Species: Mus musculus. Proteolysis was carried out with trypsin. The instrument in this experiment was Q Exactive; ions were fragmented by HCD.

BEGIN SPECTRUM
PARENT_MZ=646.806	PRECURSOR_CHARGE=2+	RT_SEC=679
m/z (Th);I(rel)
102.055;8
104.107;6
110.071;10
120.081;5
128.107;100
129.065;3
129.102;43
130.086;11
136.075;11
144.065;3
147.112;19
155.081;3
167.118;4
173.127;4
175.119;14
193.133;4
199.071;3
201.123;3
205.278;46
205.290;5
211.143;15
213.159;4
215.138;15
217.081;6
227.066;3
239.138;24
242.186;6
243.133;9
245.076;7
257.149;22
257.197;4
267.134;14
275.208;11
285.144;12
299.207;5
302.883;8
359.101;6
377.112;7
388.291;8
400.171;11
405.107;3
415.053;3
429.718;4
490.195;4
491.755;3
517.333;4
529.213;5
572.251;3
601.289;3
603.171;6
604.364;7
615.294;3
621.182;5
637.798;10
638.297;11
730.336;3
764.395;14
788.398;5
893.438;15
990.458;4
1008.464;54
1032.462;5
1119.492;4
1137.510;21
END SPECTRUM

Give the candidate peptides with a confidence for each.
[+42.0106]-LEDEC[+57.0215]SELKK - 0.85

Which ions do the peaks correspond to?
102.055 imm. E | 128.107 a1 | 129.102 y1-H2O | 130.086 y1-NH3 | 147.112 y1 | 199.071 int. SE-H2O | 215.138 int. EL-CO | 217.081 int. SE | 227.066 int. ED-H2O | 242.186 int. LK | 243.133 int. EL | 245.076 int. ED | 257.149 a2 | 257.197 y2-H2O | 267.134 b2-H2O | 275.208 y2 | 285.144 b2 | 359.101 int. EC[+57.0215]S-H2O | 377.112 int. EC[+57.0215]S | 388.291 y3 | 400.171 b3 | 405.107 int. DEC[+57.0215] | 490.195 int. C[+57.0215]SEL | 517.333 y4 | 529.213 b4 | 604.364 y5 | 637.798 precursor-H2O++ | 638.297 precursor-H2O++ M+1 | 764.395 y6 | 893.438 y7 | 990.458 y8-H2O | 1008.464 y8 | 1119.492 y9-H2O | 1137.510 y9

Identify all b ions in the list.
b2, b3 and b4.